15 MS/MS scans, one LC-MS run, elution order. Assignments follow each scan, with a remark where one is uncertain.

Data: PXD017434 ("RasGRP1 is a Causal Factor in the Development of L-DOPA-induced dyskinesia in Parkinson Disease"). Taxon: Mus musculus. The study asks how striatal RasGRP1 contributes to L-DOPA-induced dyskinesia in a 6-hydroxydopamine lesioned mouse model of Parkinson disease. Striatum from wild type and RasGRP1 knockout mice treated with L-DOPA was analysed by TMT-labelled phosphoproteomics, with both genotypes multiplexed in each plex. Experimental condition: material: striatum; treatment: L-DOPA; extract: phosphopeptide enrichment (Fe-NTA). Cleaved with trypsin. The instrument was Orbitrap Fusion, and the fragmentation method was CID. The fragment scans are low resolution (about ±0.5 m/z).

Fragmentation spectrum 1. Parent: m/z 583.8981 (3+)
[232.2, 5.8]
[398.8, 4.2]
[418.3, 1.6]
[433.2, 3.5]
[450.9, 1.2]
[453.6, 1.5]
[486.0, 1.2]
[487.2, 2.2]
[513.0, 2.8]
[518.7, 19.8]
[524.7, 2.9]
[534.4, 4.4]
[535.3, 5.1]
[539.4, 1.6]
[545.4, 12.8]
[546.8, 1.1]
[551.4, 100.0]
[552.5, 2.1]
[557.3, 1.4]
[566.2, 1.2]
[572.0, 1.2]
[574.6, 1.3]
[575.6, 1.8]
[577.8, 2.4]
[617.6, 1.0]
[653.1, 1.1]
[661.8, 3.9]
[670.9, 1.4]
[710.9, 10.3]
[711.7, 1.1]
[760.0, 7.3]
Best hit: (+229.16)-AHSRDS(+79.97)SDS(+79.97)ADGR (medium) or (+229.16)-AHSRDSS(+79.97)DS(+79.97)ADGR (very low) or (+229.16)-AHSRDS(+79.97)S(+79.97)DSADGR (very low) or (+229.16)-AHS(+79.97)RDSSDS(+79.97)ADGR (very low)
Too few site-determining ions to place the modification firmly.
Peaks accounted for, assuming the first:
551.4,p-H3PO4³⁺
710.9,b(11)-H3PO4²⁺
760.0,b(11)²⁺
232.2,y(2)
535.3,y(9)²⁺
534.4,b(8)-H3PO4²⁺
398.8,b(5)²⁺
433.2,b(6)-H3PO4²⁺
487.2,y(5)-H3PO4

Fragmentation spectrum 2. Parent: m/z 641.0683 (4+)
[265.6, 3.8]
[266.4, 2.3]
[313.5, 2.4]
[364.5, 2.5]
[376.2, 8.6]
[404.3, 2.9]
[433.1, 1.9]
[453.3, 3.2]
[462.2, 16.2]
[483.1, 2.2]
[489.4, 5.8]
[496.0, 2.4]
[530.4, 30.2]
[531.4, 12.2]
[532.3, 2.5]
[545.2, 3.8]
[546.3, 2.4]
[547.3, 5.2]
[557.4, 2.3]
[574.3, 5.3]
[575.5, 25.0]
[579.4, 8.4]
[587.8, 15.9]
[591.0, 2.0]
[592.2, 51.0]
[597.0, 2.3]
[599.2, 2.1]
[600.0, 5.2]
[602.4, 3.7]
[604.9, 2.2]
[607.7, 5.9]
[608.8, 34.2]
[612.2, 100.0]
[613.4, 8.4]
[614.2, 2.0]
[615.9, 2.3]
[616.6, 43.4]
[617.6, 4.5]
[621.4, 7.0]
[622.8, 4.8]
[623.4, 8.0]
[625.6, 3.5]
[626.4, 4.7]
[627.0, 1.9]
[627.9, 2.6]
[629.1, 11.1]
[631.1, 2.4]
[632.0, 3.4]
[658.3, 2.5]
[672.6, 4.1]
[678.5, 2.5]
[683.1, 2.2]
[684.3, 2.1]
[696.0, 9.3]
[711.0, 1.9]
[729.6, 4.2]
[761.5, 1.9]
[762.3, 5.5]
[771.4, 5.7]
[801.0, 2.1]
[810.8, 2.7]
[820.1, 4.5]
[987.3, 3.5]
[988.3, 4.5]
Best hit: (+229.16)-SDDSK(+229.16)S(+79.97)SS(+79.97)PEPVTHLK(+229.16) (very low) or (+229.16)-SDDS(+79.97)K(+229.16)SSS(+79.97)PEPVTHLK(+229.16) (very low) or (+229.16)-SDDSK(+229.16)SS(+79.97)S(+79.97)PEPVTHLK(+229.16) (very low) or (+229.16)-S(+79.97)DDSK(+229.16)SSS(+79.97)PEPVTHLK(+229.16) (very low)
Too few site-determining ions to place the modification firmly.
Peaks accounted for, assuming the first:
616.6,p-H3PO4⁴⁺
575.5,y(8)²⁺
462.2,y(6)²⁺
376.2,y(1)
489.4,y(2)
547.3,b(3)
626.4,y(3)
404.3,a(2)

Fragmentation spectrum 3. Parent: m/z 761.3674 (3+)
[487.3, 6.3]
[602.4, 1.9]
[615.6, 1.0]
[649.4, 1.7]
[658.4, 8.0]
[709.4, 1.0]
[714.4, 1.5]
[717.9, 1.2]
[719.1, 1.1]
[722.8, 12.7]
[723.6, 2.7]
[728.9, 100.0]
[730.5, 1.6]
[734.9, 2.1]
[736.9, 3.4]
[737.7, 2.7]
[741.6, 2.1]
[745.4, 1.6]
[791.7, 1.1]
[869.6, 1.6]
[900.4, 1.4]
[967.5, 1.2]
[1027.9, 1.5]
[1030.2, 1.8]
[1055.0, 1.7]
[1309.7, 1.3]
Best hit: (+229.16)-RGES(+79.97)LDNLDSQRPGSWR (fairly high)
Peaks accounted for:
728.9,p-H3PO4³⁺
658.4,y(11)²⁺
741.6,y(6)-NH3
1309.7,b(9)

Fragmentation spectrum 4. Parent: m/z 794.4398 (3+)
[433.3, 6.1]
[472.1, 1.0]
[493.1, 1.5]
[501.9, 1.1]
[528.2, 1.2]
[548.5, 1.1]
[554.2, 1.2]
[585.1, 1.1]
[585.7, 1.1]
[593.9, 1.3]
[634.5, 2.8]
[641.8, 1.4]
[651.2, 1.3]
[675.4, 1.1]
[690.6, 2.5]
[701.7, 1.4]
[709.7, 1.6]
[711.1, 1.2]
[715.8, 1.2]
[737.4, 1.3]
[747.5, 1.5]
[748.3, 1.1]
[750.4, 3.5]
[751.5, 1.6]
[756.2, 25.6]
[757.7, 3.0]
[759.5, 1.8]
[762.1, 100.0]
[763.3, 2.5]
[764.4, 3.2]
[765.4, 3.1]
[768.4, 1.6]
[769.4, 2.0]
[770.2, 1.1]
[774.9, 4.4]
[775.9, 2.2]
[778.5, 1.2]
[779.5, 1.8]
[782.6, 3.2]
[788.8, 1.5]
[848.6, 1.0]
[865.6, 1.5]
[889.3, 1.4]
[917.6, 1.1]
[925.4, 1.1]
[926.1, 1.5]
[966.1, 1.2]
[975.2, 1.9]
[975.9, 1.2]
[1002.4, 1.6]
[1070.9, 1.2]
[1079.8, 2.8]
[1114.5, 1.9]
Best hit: (+229.16)-GTQK(+229.16)S(+79.97)IIIHTSEDGK(+229.16) (medium) or (+229.16)-GT(+79.97)QK(+229.16)SIIIHTSEDGK(+229.16) (very low)
Too few site-determining ions to place the modification firmly.
Peaks accounted for, assuming the first:
762.1,p-H3PO4³⁺
433.3,y(2)
764.4,y(5)
690.6,b(8)²⁺

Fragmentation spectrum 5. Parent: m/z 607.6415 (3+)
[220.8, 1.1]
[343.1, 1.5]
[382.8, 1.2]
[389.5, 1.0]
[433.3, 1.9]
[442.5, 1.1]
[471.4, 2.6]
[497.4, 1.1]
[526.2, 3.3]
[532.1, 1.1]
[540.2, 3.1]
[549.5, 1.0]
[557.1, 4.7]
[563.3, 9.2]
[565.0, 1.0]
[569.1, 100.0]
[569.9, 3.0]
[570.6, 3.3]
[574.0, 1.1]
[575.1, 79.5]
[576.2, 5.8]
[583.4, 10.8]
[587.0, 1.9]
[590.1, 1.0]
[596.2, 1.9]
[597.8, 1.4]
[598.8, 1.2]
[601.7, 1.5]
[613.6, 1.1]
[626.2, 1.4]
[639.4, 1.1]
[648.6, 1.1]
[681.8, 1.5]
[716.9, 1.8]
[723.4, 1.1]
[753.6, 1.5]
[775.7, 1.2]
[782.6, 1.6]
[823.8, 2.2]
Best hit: (+229.16)-LPVSS(+79.97)STSNLHVDR (low) or (+229.16)-LPVSSS(+79.97)TSNLHVDR (low) or (+229.16)-LPVS(+79.97)SSTSNLHVDR (very low) or (+229.16)-LPVSSSTS(+79.97)NLHVDR (very low)
Too few site-determining ions to place the modification firmly.
Peaks accounted for, assuming the first:
575.1,p-H3PO4³⁺
526.2,y(4)
471.4,y(8)²⁺
823.8,b(13)²⁺

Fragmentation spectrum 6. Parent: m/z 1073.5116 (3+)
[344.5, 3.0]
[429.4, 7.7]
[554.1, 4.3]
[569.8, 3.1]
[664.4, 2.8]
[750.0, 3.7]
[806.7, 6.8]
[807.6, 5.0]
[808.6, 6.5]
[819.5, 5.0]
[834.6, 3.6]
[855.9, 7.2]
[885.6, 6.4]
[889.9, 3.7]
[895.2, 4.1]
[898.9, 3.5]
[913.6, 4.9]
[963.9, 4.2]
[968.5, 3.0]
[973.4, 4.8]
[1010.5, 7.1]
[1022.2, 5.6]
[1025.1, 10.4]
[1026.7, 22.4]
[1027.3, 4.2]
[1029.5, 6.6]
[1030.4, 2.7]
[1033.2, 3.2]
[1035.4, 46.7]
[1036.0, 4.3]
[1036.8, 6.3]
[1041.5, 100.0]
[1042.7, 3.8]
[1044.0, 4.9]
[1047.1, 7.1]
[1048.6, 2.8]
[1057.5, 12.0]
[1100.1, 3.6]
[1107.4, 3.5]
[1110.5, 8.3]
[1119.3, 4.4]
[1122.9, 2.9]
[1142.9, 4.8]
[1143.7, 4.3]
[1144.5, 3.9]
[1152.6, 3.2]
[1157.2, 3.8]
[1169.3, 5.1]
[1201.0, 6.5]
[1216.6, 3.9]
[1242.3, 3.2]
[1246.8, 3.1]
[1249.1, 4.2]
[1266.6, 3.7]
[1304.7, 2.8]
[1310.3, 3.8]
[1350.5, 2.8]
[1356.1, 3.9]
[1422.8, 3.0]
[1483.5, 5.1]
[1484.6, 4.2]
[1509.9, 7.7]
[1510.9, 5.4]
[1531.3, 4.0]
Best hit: (+229.16)-NLAK(+229.16)PGVTSTS(+79.97)DSEDEDDQEGEK(+229.16) (very low) or (+229.16)-NLAK(+229.16)PGVTS(+79.97)TSDSEDEDDQEGEK(+229.16) (very low) or (+229.16)-NLAK(+229.16)PGVTST(+79.97)SDSEDEDDQEGEK(+229.16) (very low) or (+229.16)-NLAK(+229.16)PGVT(+79.97)STSDSEDEDDQEGEK(+229.16) (very low)
Too few site-determining ions to place the modification firmly.
Peaks accounted for, assuming the first:
429.4,a(2)
1509.9,y(11)
806.7,b(12)-H3PO4²⁺
885.6,b(4)
1036.8,b(16)-H3PO4²⁺
1510.9,y(11) M+1
819.5,y(5)
344.5,b(1)

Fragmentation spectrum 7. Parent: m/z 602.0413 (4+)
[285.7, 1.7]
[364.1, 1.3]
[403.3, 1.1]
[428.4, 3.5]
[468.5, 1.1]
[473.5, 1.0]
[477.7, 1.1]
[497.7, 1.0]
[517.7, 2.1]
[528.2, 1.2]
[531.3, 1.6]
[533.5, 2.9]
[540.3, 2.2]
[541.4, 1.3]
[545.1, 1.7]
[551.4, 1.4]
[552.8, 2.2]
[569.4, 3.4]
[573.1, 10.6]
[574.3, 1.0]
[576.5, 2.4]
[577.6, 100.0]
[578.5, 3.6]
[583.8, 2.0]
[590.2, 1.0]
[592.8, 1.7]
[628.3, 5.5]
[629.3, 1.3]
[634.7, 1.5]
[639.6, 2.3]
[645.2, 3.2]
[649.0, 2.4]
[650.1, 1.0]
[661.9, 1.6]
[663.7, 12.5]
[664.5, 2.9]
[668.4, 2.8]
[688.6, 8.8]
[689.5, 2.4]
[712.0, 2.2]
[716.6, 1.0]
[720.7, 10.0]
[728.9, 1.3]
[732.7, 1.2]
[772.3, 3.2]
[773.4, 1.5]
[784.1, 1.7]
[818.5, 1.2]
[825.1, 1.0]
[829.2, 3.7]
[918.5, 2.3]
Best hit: (+229.16)-SFSLGDLS(+79.97)HSPQTAQHVER (low) or (+229.16)-SFSLGDLSHS(+79.97)PQTAQHVER (very low) or (+229.16)-SFSLGDLSHSPQT(+79.97)AQHVER (very low)
Too few site-determining ions to place the modification firmly.
Peaks accounted for, assuming the first:
577.6,p-H3PO4⁴⁺
720.7,y(12)-NH3²⁺
668.4,y(5)
540.3,y(4)

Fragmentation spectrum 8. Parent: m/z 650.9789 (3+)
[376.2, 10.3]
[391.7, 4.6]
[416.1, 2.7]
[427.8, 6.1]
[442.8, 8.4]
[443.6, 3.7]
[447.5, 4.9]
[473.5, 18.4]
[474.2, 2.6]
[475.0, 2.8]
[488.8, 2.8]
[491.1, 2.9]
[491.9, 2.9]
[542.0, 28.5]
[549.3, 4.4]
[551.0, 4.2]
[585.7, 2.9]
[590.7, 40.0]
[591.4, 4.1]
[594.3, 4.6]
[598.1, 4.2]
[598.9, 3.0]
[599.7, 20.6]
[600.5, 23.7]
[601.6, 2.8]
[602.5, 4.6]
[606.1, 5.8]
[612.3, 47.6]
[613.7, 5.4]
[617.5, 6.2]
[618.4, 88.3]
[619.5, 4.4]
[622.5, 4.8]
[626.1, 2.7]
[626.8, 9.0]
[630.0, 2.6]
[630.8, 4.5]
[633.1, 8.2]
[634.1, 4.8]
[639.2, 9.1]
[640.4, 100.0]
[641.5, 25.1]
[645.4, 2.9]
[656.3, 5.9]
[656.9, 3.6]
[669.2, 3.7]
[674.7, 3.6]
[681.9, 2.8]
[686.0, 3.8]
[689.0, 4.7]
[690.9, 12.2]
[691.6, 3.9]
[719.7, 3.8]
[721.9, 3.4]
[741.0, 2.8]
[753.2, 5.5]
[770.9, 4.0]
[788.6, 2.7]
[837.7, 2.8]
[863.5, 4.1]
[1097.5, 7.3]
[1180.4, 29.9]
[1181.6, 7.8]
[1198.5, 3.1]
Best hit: (+229.16)-GS(+79.97)AQESLDTIS(+79.97)PK(+229.16) (medium) or (+229.16)-GSAQES(+79.97)LDTIS(+79.97)PK(+229.16) (very low)
Too few site-determining ions to place the modification firmly.
Peaks accounted for, assuming the first:
640.4,y(3)
618.4,p-H3PO4³⁺
590.7,b(9)-H2O²⁺
1180.4,b(9)-H2O
542.0,y(7)²⁺
641.5,y(3) M+1
599.7,b(9)²⁺
473.5,y(2)
690.9,b(11)-H3PO4²⁺
376.2,y(1)
442.8,b(7)-H3PO4²⁺
1181.6,b(9)-H2O M+1
1097.5,b(8)
551.0,b(9)-H3PO4²⁺
1198.5,b(9)

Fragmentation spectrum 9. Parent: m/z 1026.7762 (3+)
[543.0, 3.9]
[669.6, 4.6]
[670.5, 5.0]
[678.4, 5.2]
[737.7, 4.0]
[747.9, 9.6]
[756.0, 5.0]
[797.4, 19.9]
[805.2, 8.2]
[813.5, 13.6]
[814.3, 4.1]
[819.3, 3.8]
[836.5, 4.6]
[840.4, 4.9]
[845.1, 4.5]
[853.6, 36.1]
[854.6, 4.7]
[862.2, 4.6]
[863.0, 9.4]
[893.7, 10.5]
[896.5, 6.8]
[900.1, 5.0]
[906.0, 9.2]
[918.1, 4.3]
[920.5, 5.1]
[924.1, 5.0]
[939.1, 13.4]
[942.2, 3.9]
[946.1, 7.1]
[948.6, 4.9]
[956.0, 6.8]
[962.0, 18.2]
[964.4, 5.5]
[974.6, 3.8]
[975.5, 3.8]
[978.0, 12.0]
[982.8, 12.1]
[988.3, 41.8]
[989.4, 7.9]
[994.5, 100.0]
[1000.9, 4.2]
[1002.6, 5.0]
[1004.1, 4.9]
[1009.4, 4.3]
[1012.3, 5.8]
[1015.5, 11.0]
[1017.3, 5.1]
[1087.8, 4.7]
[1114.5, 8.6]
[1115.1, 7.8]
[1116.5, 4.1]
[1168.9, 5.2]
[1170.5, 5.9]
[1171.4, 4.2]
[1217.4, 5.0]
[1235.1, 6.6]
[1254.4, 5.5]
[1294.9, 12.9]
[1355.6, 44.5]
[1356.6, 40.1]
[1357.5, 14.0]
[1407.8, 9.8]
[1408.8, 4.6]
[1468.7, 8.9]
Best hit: (+229.16)-SRTLSQSS(+79.97)ESGT(+79.97)LPSGPPGHTMEVSC(+57.02) (very low) or (+229.16)-SRTLSQSSES(+79.97)GT(+79.97)LPSGPPGHTMEVSC(+57.02) (very low) or (+229.16)-S(+79.97)RTLSQSSESGT(+79.97)LPSGPPGHTMEVSC(+57.02) (very low) or (+229.16)-SRT(+79.97)LSQSSESGT(+79.97)LPSGPPGHTMEVSC(+57.02) (very low)
Too few site-determining ions to place the modification firmly.
Peaks accounted for, assuming the first:
994.5,p-H3PO4³⁺
1355.6,y(13)
1356.6,y(13) M+1
853.6,y(16)²⁺ or b(13)-H2O²⁺
962.0,y(18)²⁺
813.5,b(13)-H3PO4²⁺
1294.9,y(24)-H2O²⁺ or y(24)-NH3²⁺
982.8,b(17)-H3PO4²⁺ or b(16)²⁺
1468.7,y(14)
1114.5,y(10)
805.2,y(16)-H3PO4²⁺
678.4,y(13)²⁺
1017.3,y(9)
920.5,y(8)
862.2,b(14)-H3PO4²⁺

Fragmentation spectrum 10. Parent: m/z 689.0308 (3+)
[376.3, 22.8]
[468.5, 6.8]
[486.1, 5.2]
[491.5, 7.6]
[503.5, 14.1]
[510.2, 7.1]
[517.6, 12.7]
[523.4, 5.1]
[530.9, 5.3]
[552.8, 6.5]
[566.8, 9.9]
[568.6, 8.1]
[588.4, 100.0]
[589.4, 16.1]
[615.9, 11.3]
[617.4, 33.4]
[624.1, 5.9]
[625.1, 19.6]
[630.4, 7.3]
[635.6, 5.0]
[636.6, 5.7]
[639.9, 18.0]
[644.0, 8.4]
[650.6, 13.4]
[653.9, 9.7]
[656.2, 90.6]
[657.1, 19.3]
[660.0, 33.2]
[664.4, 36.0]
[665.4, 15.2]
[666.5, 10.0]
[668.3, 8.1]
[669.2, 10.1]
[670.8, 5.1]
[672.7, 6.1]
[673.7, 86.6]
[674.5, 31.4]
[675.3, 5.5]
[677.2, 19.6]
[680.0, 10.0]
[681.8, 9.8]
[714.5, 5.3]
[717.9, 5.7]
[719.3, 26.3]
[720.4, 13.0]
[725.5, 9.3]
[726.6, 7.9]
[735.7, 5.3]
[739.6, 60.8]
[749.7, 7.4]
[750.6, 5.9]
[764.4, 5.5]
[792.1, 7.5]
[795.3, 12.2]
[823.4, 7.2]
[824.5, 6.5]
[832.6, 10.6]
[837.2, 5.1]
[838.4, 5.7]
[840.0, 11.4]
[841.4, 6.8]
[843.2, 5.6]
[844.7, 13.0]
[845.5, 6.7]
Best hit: (+229.16)-SSVLVT(+79.97)HAELMPDK(+229.16) (very low) or (+229.16)-SS(+79.97)VLVTHAELMPDK(+229.16) (very low) or (+229.16)-S(+79.97)SVLVTHAELMPDK(+229.16) (very low)
Too few site-determining ions to place the modification firmly.
Peaks accounted for, assuming the first:
588.4,y(3)
656.2,p-H3PO4³⁺
673.7,b(10)²⁺
739.6,b(11)²⁺
617.4,b(9)²⁺
719.3,y(4)
376.3,y(1)
625.1,b(10)-H3PO4²⁺
589.4,y(3) M+1
720.4,y(4) M+1
832.6,y(5)
725.5,y(10)²⁺
568.6,b(9)-H3PO4²⁺
468.5,b(7)-H3PO4²⁺
552.8,b(8)²⁺

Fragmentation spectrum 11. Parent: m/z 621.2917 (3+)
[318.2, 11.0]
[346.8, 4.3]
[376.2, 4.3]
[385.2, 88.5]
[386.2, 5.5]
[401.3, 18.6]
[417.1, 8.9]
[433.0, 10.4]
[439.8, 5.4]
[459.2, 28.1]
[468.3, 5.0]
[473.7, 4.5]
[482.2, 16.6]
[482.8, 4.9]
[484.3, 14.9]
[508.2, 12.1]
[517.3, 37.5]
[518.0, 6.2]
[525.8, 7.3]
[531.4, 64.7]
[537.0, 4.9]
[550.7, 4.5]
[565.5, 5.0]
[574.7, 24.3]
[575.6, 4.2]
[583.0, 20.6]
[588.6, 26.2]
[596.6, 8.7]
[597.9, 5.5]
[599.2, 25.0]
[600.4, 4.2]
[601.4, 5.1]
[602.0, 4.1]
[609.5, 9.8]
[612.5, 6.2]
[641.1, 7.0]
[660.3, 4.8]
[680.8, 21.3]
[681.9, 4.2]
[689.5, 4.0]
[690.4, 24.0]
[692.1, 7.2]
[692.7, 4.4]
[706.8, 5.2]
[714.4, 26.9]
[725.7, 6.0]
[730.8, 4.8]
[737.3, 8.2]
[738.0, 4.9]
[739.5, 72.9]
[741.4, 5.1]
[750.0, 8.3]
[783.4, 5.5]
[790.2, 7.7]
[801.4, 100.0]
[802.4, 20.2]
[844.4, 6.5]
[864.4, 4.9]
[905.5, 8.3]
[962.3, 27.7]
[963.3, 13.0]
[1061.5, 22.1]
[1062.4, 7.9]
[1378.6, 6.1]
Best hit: (+229.16)-MYS(+79.97)VDGVSDDVPIR (high)
Peaks accounted for:
801.4,y(7)
385.2,y(3)
739.5,b(11)²⁺
531.4,b(7)²⁺
962.3,b(6)
714.4,y(6)
588.6,p-H3PO4³⁺
574.7,b(8)²⁺
1061.5,b(7)
680.8,b(10)-H2O²⁺
802.4,y(7) M+1
401.3,y(7)²⁺
482.2,b(7)-H3PO4²⁺ or b(6)²⁺
484.3,y(4)
963.3,b(6) M+1
1062.4,b(7) M+1
790.2,b(4)
525.8,b(8)-H3PO4²⁺
844.4,b(13)²⁺
1378.6,b(10)
783.4,y(7)-H2O
386.2,y(3) M+1
864.4,b(6)-H3PO4
537.0,y(10)²⁺

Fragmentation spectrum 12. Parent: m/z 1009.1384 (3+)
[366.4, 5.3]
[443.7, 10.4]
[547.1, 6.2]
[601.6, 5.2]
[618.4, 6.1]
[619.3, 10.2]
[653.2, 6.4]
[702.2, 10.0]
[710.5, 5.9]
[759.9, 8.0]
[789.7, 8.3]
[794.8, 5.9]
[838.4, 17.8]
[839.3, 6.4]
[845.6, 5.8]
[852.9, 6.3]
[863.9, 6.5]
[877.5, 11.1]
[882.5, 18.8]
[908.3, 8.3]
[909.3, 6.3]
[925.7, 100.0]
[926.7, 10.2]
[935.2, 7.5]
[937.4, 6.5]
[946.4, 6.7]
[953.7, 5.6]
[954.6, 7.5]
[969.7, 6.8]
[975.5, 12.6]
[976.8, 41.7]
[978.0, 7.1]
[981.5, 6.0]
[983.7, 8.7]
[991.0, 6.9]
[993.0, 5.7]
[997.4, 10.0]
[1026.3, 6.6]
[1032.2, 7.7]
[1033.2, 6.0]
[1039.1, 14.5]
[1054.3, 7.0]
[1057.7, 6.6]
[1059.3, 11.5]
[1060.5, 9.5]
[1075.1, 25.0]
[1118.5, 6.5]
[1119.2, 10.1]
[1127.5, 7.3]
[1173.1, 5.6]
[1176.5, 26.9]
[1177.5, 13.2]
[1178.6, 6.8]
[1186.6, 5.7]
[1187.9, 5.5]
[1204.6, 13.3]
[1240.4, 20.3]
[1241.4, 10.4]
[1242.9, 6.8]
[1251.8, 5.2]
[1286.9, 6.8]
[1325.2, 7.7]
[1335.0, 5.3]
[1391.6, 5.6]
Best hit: (+42.01)-M(+15.99)EDIDQSSLVSSSADS(+79.97)PPRPPPAFK(+229.16) (fairly high)
Peaks accounted for:
925.7,y(15)²⁺
976.8,p-H3PO4³⁺
1176.5,b(10)
1075.1,y(18)²⁺
1240.4,y(21)²⁺
838.4,y(13)²⁺
1177.5,b(10) M+1
1059.3,b(9)-H2O
877.5,b(7)
702.2,y(10)²⁺
789.7,y(13)-H3PO4²⁺
1026.3,y(18)-H3PO4²⁺
547.1,b(4)
993.0,b(18)²⁺

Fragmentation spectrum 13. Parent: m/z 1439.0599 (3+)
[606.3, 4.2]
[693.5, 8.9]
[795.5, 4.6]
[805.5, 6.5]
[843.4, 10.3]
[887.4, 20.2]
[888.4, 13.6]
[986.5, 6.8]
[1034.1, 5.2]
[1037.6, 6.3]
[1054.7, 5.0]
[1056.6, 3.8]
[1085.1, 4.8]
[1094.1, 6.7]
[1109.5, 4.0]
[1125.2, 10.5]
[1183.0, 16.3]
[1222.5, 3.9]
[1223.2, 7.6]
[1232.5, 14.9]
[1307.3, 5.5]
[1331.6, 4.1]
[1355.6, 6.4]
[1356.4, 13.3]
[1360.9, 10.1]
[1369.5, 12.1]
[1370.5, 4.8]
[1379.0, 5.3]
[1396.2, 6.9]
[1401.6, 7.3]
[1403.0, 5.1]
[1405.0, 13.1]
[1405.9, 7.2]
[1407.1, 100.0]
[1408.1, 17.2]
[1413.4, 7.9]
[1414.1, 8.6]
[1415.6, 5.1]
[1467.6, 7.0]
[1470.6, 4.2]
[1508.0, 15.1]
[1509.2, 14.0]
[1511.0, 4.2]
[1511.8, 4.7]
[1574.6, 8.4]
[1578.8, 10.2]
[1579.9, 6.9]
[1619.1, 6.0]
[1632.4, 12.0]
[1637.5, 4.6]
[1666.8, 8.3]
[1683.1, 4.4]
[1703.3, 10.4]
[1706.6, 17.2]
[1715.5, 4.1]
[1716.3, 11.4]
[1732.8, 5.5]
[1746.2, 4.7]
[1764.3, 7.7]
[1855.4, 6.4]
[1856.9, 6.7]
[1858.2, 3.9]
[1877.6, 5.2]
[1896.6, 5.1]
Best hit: (+229.16)-ENIWDGVTTK(+229.16)TFC(+57.02)GT(+79.97)PDYIAPEIIAYQPYGK(+229.16) (very low) or (+229.16)-ENIWDGVT(+79.97)TK(+229.16)TFC(+57.02)GTPDYIAPEIIAYQPYGK(+229.16) (very low) or (+229.16)-ENIWDGVTTK(+229.16)T(+79.97)FC(+57.02)GTPDYIAPEIIAYQPYGK(+229.16) (very low) or (+229.16)-ENIWDGVTT(+79.97)K(+229.16)TFC(+57.02)GTPDYIAPEIIAYQPYGK(+229.16) (very low)
Too few site-determining ions to place the modification firmly.
Peaks accounted for, assuming the first:
887.4,b(5)
1508.0,y(11)
888.4,b(5) M+1
1405.0,b(20)²⁺
1369.5,b(19)²⁺
1578.8,y(12)
693.5,y(4)
1574.6,b(23)²⁺
1579.9,y(12) M+1
1037.6,y(7)-H2O
1034.1,y(16)²⁺

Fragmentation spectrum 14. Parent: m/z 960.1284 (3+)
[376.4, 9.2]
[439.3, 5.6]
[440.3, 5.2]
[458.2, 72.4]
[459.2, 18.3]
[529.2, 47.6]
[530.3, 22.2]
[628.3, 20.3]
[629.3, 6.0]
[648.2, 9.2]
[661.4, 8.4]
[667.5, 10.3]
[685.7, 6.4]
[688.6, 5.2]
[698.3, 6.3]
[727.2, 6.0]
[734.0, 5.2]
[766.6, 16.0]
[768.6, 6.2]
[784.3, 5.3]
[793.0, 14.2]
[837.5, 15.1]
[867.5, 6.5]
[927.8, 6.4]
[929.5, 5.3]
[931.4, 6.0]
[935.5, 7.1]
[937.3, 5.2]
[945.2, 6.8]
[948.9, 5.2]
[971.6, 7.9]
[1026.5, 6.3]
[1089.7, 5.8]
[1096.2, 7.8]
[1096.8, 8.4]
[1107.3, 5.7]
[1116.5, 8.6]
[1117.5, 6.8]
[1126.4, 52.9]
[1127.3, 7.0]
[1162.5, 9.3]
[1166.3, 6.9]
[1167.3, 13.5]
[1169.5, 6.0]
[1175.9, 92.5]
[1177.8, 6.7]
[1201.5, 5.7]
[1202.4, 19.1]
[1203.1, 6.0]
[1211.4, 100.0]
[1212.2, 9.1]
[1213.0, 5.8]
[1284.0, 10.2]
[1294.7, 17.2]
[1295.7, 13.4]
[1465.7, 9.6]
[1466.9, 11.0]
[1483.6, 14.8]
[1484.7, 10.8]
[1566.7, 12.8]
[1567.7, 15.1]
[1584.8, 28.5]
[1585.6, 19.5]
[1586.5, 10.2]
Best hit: (+229.16)-TGLC(+57.02)S(+79.97)PEDNSLTPLLDEVVAPEGR (fairly high)
Peaks accounted for:
1211.4,b(20)²⁺
1175.9,b(19)²⁺
458.2,y(4)
1126.4,b(18)²⁺ or b(19)-H3PO4²⁺
529.2,y(5)
1584.8,b(12)
530.3,y(5) M+1
628.3,y(6)
1585.6,b(12) M+1
459.2,y(4) M+1
1294.7,y(12)
1567.7,b(12)-NH3
1483.6,b(11)
793.0,b(12)²⁺
1295.7,y(12) M+1
1566.7,b(12)-H2O
1484.7,b(11) M+1
1162.5,b(20)-H3PO4²⁺
648.2,y(12)²⁺
661.4,b(4)
971.6,y(9)
698.3,y(13)²⁺
629.3,y(6) M+1
1169.5,b(8)

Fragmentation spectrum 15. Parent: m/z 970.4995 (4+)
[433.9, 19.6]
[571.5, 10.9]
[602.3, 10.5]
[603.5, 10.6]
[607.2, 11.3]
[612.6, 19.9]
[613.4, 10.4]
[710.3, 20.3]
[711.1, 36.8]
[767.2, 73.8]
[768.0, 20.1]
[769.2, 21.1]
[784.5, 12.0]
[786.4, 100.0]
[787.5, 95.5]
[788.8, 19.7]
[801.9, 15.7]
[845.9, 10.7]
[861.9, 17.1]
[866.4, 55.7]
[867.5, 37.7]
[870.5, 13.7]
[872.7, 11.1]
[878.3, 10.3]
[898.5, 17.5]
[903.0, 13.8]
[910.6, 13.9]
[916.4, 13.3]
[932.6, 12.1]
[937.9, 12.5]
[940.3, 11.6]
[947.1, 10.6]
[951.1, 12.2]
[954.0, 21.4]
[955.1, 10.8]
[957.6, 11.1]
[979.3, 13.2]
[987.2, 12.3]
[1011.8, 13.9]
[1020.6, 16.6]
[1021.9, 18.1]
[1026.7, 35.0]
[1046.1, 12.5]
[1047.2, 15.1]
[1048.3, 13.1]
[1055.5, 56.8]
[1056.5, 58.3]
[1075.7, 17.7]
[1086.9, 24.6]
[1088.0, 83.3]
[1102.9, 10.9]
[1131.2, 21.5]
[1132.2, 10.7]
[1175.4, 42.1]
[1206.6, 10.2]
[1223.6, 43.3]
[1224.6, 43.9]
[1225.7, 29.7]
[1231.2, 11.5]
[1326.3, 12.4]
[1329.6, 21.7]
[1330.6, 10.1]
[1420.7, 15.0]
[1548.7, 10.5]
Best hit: (+229.16)-ILDPNSGEPAPVLSS(+79.97)PTPTDLSTFLSFPSPEK(+229.16) (very low) or (+229.16)-ILDPNSGEPAPVLSSPTPTDLSTFLSFPS(+79.97)PEK(+229.16) (very low) or (+229.16)-ILDPNSGEPAPVLSSPT(+79.97)PTDLSTFLSFPSPEK(+229.16) (very low) or (+229.16)-ILDPNSGEPAPVLSSPTPTDLS(+79.97)TFLSFPSPEK(+229.16) (very low)
Too few site-determining ions to place the modification firmly.
Peaks accounted for, assuming the first:
786.4,y(5)
767.2,b(13)²⁺
1055.5,b(8)
1223.6,b(10)
898.5,a(7)
1020.6,y(7)
1047.2,y(17)²⁺
571.5,b(3)
602.3,y(3)